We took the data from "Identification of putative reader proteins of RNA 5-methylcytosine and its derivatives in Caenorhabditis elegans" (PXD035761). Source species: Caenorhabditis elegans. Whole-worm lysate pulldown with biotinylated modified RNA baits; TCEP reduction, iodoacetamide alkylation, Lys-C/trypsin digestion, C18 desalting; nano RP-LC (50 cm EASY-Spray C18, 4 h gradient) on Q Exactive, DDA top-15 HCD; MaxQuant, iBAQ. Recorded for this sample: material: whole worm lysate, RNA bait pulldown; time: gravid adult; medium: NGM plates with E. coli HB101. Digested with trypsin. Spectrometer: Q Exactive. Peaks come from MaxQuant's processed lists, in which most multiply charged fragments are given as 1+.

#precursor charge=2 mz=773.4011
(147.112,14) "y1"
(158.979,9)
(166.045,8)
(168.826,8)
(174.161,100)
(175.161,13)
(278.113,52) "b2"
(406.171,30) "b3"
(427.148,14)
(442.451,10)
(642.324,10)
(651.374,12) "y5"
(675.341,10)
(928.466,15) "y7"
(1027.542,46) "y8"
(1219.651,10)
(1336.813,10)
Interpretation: YNQIVYNYLDIK
Confidence: 0.99
Modified residues: none
Protein: Probable arginine--tRNA ligase, cytoplasmic (rars-1, Q19825)
Position in protein: 370-381